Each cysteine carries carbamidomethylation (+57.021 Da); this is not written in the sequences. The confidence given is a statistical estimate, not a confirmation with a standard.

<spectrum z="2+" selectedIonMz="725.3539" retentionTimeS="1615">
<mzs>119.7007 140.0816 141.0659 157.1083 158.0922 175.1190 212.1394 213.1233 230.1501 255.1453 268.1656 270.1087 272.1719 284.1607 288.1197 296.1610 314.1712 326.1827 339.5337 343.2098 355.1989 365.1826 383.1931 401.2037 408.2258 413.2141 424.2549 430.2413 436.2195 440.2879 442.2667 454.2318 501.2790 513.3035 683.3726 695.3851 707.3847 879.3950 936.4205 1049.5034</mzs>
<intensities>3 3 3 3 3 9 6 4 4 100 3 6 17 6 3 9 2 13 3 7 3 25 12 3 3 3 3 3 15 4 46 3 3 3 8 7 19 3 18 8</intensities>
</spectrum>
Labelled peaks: {"175.1190": "y1 +R", "879.3950": "y7", "936.4205": "y8 +G", "1049.5034": "y9 +L", "288.1197": "b3 +ASE", "401.2037": "b4 +L", "157.1083": "y1-H2O", "158.0922": "y1-NH3", "141.0659": "b2-H2O", "270.1087": "b3-H2O", "383.1931": "b4-H2O"}
Peptide: ASELLGSDDCVKR (90%)
Mods: only the fixed ones; Calculated monoisotopic mass: 1448.6929 Da; Precursor error: +0.2 ppm; Explained intensity: 18%; Bond coverage: 5 of 12; Protein: Uncharacterized protein (KIW84_032157, A0A9D4XUD1); Precursor neutral mass: 1448.693 Da

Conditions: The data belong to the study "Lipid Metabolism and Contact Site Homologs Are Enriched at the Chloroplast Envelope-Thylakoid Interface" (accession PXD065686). The sample was obtained from Lathyrus oleraceus. Sample conditions: material: chloroplast membrane fraction; extract: sucrose gradient membrane fraction, in-gel tryptic digest. The proteins had been digested by trypsin. The experiment used Orbitrap Eclipse as its mass spectrometer.